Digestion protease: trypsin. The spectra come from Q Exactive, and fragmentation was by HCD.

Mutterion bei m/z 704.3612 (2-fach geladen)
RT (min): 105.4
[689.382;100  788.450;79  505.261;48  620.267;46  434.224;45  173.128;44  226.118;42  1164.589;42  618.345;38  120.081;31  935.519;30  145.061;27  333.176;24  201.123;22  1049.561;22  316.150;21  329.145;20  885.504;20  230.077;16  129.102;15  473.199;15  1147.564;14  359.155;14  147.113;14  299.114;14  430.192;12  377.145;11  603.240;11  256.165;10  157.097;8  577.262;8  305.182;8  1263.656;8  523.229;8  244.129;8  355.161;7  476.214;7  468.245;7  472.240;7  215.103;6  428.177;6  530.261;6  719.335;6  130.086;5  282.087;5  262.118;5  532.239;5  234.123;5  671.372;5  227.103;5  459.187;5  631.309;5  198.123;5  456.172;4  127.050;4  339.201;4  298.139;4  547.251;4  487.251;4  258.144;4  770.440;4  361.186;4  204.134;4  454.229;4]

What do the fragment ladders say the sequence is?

The uncharged mass of the precursor at m/z 704.3612 (2+) is 1406.708 Da.

y ions in order from the C-terminus, measured from water plus a proton (19.018):
y1 147.113: +128.095 = K
y 333.176: +186.063 = possibly W, or A + D, or E + G
y 434.224: +101.048 = T
y 505.261: +71.037 = A
y 618.345: +113.084 = L/I
y 689.382: +71.037 = A
y 788.450: +99.068 = V
y 935.519: +147.069 = F
y 1049.561: +114.042 = N
y 1164.589: +115.028 = D
y 1263.656: +99.067 = V
Gap between the last y ion and the whole peptide (MH+): 144.06 = possibly G + S

Take a proton (1.007) as the start and read the b series from the N-terminus:
b 145.061: +144.054 = possibly G + S
b 244.129: +99.068 = V
b 359.155: +115.026 = D
b 473.199: +114.044 = N
b 620.267: +147.068 = F
b 719.335: +99.068 = V

Combined: [gap 144.054]VDNFVALAT[gap 186.063]K. These steps give only the mass of each gap. L = Leu or Ile.

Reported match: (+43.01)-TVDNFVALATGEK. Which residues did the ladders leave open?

(+43.01)-T weighs 144.053, for the gap of 144.054.
GE weighs 186.064, for the gap of 186.063.
The peptide's calculated mass is 1406.704 Da.

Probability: 85%
Interpreted peaks: 689.382: y7, 788.450: y8, 505.261: y5, 620.267: b5, 434.224: y4, 226.118: b2-H2O, 1164.589: y11, 618.345: y6, 120.081: imm(F), 935.519: y9, 145.061: b1, 333.176: y3, 1049.561: y10, 316.150: y3-NH3, 329.145: internal-VDN, 230.077: internal-DN, 129.102: y1-H2O, 473.199: b4, 1147.564: y11-NH3, 359.155: b3, 147.113: y1, 377.145: internal-DNF, 603.240: b5-NH3, 256.165: internal-ALA, 1263.656: y12, 244.129: b2, 476.214: internal-VDNF, 215.103: internal-VD, 719.335: b6, 130.086: y1-NH3, 262.118: internal-NF, 234.123: internal-NF-CO, 671.372: y7-H2O, 456.172: b4-NH3, 487.251: y5-H2O, 258.144: y2-H2O, 770.440: y8-H2O, 361.186: internal-NFV